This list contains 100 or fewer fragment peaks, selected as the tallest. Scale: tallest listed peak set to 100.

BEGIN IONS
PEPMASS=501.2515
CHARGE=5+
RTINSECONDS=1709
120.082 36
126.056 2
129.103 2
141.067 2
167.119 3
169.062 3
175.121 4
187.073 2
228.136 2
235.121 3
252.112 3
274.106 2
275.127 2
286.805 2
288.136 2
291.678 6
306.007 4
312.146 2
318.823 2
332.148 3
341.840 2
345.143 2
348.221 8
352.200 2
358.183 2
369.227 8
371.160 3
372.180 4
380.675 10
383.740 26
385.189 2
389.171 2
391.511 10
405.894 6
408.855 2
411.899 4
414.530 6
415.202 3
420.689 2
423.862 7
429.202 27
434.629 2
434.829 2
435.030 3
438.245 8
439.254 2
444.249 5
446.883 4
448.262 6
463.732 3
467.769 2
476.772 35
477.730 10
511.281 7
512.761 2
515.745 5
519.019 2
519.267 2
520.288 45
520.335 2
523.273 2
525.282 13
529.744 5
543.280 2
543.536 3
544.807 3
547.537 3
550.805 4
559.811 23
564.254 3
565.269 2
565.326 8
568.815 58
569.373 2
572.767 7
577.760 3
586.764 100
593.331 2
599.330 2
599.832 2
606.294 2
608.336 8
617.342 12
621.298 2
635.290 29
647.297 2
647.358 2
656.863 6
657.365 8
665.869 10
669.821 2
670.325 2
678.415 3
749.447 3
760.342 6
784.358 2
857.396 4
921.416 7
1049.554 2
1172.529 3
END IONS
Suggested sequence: [Gln->pyro-Glu]-QGFPPHHHHNPPPSGEALGRPPR
Confidence: 0.99
Modifications: cyclisation to pyroglutamate on the N-terminus; Molecular formula: C112H160N38O29; Species: Trichoplusia ni
Identified fragments:
* 175.121 = y1
* 369.227 = y3
* 291.678 = y5(2+)
* 348.221 = y6(2+)
* 383.740 = y7(2+)
* 448.262 = y8(2+)
* 476.772 = y9(2+)
* 520.288 = y10(2+)
* 568.815 = y11(2+)
* 617.342 = y12(2+)
* 411.899 = y12(3+)
* 665.869 = y13(2+)
* 444.249 = y13(3+)
* 169.062 = b2
* 647.297 = b6
* 784.358 = b7
* 921.416 = b8
* 529.744 = b9(2+)
* 1172.529 = b10
* 586.764 = b10(2+)
* 391.511 = b10(3+)
* 635.290 = b11(2+)
* 423.862 = b11(3+)
* 352.200 = y3-NH3
* 565.326 = y5-NH3
* 678.415 = y6-NH3
* 749.447 = y7-NH3
* 439.254 = y8-H2O(2+)
* 467.769 = y9-H2O(2+)
* 511.281 = y10-H2O(2+)
* 559.811 = y11-H2O(2+)
* 608.336 = y12-H2O(2+)
* 656.863 = y13-H2O(2+)
* 577.760 = b10-H2O(2+)
* 141.067 = a2
* 288.136 = a3
* 187.073 = int(GE)
* 235.121 = int(PH)
* 252.112 = int(HN)
* 274.106 = int(SGE)
* 275.127 = int(HH)
* 345.143 = int(SGEA)
* 371.160 = int(PSGE)
* 372.180 = int(PHH)
* 389.171 = int(HHN)
* 565.269 = int(PPPSGE)
* 606.294 = int(PPHHH)
* 760.342 = int(PHHHHN)
* 120.082 = immonium F
* 657.365 = y13-H2O(2+)+i

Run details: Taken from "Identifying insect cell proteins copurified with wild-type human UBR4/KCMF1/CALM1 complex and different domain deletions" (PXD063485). Material from Trichoplusia ni was analysed. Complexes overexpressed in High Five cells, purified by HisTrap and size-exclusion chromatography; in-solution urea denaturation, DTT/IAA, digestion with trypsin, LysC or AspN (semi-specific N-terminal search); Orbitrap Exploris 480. Experimental condition: strain: High Five cells; material: purified recombinant human UBR4/KCMF1/CALM1 complex with copurified insect proteins; extract: HisTrap affinity and size-exclusion purification. The peptides come from proteins digested with trypsin. Peptides were fragmented with HCD and the spectra were recorded on Orbitrap Exploris 480.